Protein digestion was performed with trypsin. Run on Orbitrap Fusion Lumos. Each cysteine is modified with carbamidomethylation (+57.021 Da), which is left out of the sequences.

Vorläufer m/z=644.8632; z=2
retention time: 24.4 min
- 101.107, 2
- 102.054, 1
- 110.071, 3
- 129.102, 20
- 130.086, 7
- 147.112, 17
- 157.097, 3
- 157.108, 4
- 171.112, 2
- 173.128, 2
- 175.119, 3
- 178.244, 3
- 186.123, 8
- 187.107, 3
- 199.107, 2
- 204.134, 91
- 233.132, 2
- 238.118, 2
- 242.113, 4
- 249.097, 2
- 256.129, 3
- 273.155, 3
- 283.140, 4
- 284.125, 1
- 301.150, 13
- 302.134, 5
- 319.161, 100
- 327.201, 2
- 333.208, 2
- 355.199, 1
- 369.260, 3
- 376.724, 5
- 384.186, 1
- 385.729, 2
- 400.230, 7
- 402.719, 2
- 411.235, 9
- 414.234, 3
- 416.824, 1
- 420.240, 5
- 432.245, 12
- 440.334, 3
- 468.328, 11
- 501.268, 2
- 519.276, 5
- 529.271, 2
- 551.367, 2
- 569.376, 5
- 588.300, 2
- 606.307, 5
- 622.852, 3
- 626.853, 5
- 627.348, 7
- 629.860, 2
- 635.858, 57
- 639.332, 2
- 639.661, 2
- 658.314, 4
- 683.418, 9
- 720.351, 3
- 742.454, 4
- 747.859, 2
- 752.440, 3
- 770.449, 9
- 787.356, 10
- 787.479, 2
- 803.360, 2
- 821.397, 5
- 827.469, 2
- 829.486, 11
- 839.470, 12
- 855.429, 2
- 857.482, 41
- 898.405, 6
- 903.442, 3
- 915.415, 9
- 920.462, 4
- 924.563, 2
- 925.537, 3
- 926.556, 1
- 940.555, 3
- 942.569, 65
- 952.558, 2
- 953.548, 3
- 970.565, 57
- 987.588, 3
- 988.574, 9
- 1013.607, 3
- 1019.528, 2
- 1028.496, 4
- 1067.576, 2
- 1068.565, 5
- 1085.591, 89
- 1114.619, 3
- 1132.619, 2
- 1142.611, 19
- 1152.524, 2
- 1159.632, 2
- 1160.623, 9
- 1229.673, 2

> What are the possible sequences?
RIVVTNSSIN(deam)GK
Probability: 99%
Other contenders: none

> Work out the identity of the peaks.
immonium K = 101.107 | y1-18 = 129.102 | y1-17 = 130.086 | y1 = 147.112 | y2-18 = 186.123 | y2-17 = 187.107 | y2 = 204.134 | y3-18 = 301.150 | y3-17 = 302.134 | y3 = 319.161 | b6-18^2 = 333.208 | b3 = 369.260 | b7-18^2 = 376.724 | b7^2 = 385.729 | y4-18 = 414.234 | b8-18^2 = 420.240 | y4 = 432.245 | a4 = 440.334 | b4 = 468.328 | y5-18 = 501.268 | y5 = 519.276 | b5-18 = 551.367 | b5 = 569.376 | y6-18 = 588.300 | y6 = 606.307 | precursor-18^2 = 635.858 | b6 = 683.418 | y7 = 720.351 | a7 = 742.454 | b7-18 = 752.440 | b7 = 770.449 | y8 = 821.397 | a8 = 829.486 | b8-18 = 839.470 | b8 = 857.482 | y9-17 = 903.442 | y9 = 920.462 | a9 = 942.569 | b9-18 = 952.558 | b9 = 970.565 | y10 = 1019.528 | b10-18 = 1067.576 | b10-17 = 1068.565 | b10 = 1085.591 | a11 = 1114.619 | y11 = 1132.619 | b11 = 1142.611

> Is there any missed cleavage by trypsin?
Number missed: 1, directly after R1.